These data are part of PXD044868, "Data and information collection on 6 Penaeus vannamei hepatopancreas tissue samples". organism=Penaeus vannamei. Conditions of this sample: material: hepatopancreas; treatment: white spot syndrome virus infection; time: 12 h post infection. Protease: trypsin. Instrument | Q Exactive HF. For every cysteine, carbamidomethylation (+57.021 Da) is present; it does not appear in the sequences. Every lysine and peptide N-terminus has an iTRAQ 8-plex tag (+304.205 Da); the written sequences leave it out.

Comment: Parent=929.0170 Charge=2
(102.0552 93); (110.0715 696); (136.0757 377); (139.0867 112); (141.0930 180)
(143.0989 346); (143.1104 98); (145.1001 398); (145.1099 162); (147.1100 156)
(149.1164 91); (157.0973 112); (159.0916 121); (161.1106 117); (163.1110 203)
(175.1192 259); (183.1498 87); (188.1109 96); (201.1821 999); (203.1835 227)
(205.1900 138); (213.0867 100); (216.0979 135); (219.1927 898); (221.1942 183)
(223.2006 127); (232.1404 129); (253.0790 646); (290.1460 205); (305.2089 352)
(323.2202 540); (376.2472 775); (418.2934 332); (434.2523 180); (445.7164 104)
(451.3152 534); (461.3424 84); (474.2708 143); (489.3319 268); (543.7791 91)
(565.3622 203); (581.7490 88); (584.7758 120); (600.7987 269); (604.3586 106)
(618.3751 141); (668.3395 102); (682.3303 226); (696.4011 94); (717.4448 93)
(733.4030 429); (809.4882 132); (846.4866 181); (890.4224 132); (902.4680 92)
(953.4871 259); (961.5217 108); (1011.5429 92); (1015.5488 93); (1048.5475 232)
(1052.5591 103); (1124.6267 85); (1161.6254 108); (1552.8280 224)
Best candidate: AIEDISDLMNK
Probability correct: 99%
Close rivals: n/a
PTMs: only the fixed ones
Formula: C66[13C]14H137N19[15N]2O26S
Calculated monoisotopic mass: 1856.0175 Da
Mass error: +1.1 ppm
Share of listed intensity explained: 24%
Protein match: VHS domain-containing protein (C7M84_018709, A0A3R7P7X8)
Position in protein: 254-264
Measured neutral mass: 1856.019 Da
Order not fixed by the main ion series: S6-D7
Annotated peaks: 376.2472: b1 | 451.3152: y1 | 733.4030: b4 | 489.3319: b2 | 1048.5475: b7 | 565.3622: y2 | 846.4866: b5 | 618.3751: b3 | 809.4882: y4 | 1161.6254: b8 | 696.4011: y3 | 102.0552: Imm-E | 1011.5429: y6 | 1124.6267: y7 | 461.3424: a2